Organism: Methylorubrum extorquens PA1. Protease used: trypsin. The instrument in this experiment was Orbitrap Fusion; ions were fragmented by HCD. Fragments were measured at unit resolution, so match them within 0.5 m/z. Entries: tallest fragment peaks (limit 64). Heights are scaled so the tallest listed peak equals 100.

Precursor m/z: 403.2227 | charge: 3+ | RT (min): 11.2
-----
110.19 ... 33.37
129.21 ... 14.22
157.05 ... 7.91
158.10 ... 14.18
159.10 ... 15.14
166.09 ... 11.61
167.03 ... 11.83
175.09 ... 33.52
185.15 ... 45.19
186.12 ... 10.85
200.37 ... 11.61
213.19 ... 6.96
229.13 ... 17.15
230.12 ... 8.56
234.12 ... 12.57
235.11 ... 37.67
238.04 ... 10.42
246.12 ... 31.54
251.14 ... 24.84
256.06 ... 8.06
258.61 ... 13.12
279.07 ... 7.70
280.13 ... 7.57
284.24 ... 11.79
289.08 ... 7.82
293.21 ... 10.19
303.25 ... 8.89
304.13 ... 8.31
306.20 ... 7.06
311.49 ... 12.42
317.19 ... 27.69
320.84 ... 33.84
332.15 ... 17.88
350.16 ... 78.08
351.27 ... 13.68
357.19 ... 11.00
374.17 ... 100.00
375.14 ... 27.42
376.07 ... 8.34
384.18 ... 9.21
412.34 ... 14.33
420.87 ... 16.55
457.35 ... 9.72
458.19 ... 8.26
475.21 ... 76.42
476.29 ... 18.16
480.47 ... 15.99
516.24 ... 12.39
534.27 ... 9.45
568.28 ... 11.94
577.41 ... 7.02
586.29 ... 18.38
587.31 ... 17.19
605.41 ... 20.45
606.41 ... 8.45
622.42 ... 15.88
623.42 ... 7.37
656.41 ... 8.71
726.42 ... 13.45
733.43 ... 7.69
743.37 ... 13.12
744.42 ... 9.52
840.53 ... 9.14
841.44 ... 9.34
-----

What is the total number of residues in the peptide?
Residue count: 12.

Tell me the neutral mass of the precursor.
That works out to 1206.646 Da: (m/z − 1.00728) × 3.

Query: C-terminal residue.
Arginine, symbol R.

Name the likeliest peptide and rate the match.
VIHPSAQTGAAR, very high

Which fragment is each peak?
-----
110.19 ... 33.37 [immonium H]
129.21 ... 14.22 [?]
157.05 ... 7.91 [y1-H2O]
158.10 ... 14.18 [y1-NH3]
159.10 ... 15.14 [y3^2+]
166.09 ... 11.61 [?]
167.03 ... 11.83 [?]
175.09 ... 33.52 [y1]
185.15 ... 45.19 [a2]
186.12 ... 10.85 [?]
200.37 ... 11.61 [?]
213.19 ... 6.96 [b2]
229.13 ... 17.15 [y2-NH3]
230.12 ... 8.56 [?]
234.12 ... 12.57 [?]
235.11 ... 37.67 [?]
238.04 ... 10.42 [?]
246.12 ... 31.54 [y2]
251.14 ... 24.84 [?]
256.06 ... 8.06 [?]
258.61 ... 13.12 [?]
279.07 ... 7.70 [?]
280.13 ... 7.57 [?]
284.24 ... 11.79 [?]
289.08 ... 7.82 [?]
293.21 ... 10.19 [?]
303.25 ... 8.89 [b6^2+]
304.13 ... 8.31 [?]
306.20 ... 7.06 [?]
311.49 ... 12.42 [?]
317.19 ... 27.69 [y3]
320.84 ... 33.84 [?]
332.15 ... 17.88 [b3-H2O]
350.16 ... 78.08 [b3]
351.27 ... 13.68 [b3 13C]
357.19 ... 11.00 [y4-NH3]
374.17 ... 100.00 [y4]
375.14 ... 27.42 [y4 13C]
376.07 ... 8.34 [?]
384.18 ... 9.21 [?]
412.34 ... 14.33 [?]
420.87 ... 16.55 [?]
457.35 ... 9.72 [?]
458.19 ... 8.26 [?]
475.21 ... 76.42 [y5]
476.29 ... 18.16 [y5 13C]
480.47 ... 15.99 [?]
516.24 ... 12.39 [b5-H2O]
534.27 ... 9.45 [b5]
568.28 ... 11.94 [?]
577.41 ... 7.02 [?]
586.29 ... 18.38 [y6-NH3]
587.31 ... 17.19 [?]
605.41 ... 20.45 [?]
606.41 ... 8.45 [?]
622.42 ... 15.88 [?]
623.42 ... 7.37 [?]
656.41 ... 8.71 [?]
726.42 ... 13.45 [?]
733.43 ... 7.69 [b7]
743.37 ... 13.12 [?]
744.42 ... 9.52 [?]
840.53 ... 9.14 [?]
841.44 ... 9.34 [?]
-----